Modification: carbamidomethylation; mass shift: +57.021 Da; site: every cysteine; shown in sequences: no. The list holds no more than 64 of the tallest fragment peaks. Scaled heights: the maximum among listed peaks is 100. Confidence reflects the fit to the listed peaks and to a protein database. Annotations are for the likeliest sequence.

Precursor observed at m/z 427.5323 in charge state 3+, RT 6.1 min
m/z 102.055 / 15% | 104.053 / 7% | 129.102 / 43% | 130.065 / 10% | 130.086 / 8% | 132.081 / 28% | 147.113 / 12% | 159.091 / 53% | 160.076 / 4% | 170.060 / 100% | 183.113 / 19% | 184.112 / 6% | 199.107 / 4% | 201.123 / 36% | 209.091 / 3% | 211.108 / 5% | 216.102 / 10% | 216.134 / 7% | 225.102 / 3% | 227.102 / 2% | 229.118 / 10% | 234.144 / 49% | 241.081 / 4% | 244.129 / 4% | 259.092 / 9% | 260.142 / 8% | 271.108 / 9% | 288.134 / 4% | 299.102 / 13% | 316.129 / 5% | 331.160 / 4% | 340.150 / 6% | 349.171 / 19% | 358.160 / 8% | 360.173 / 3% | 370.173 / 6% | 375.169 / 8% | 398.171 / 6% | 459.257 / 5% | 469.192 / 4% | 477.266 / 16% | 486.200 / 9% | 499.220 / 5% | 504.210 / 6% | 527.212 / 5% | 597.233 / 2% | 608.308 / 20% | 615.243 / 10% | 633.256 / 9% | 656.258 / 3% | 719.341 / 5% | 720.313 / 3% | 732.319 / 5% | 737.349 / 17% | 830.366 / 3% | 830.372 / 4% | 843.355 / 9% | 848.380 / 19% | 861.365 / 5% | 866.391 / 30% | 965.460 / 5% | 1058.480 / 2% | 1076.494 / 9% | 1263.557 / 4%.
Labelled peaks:
147.113,y1 +K
234.144,y2 +S
866.391,y7
965.460,y8 +V
316.129,b2 +WE
129.102,y1-H2O
130.086,y1-NH3
216.134,y2-H2O
848.380,y7-H2O
1076.494,y9-H2O
288.134,a2
504.210,int DEMK
102.055,Imm-E
104.053,Imm-M
159.091,Imm-W
Interpretation: WEVDEMKESK, uncertain, 55%; or WEVEDMKESK, outside chance, 35%
Observed mass: 1279.575 Da

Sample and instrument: Proteins were proteolysed with trypsin. Spectra from Orbitrap Fusion Lumos.